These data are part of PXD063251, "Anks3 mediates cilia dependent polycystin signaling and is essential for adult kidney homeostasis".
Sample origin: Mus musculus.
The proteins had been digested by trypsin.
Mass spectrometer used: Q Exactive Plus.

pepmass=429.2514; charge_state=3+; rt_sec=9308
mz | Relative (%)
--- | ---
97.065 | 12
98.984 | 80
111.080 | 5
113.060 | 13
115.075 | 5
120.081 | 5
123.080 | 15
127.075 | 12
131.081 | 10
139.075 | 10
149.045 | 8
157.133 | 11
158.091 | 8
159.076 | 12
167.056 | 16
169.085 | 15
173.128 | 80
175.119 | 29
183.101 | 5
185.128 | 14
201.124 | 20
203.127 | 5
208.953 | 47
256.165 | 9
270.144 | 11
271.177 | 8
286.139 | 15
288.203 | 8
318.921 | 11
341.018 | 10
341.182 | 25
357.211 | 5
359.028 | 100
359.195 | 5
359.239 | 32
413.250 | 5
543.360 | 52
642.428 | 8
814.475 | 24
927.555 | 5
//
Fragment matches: 131.081 is internal SA-CO, 157.133 is internal AL-CO, 158.091 is y1-NH3+, 159.076 is internal SA, 173.128 is a2+, 175.119 is y1+, 185.128 is internal AL, 201.124 is b2+, 256.165 is internal IAA, 270.144 is b3-H2O+, 271.177 is y2-NH3+, 286.139 is internal LGD, 288.203 is y2+, 341.182 is b4-H2O+, 359.195 is b4+, 359.239 is y3+, 413.250 is y4-NH3+, 543.360 is y5+, 642.428 is y6+, 814.475 is y8+, 927.555 is y9+
Top hit: SLSALGDVIAALR [probable, 90%]
Chemical formula: C56H100N16O18
Theoretical neutral mass: 1284.7402 Da
Error: -6.0 ppm
Bonds covered: 8 of 12
Source protein: Kinesin-like protein KIFC3 (Kifc3, O35231)
Order not fixed by the main ion series: S1-L2, S3-A4, G6-D7, I9-A10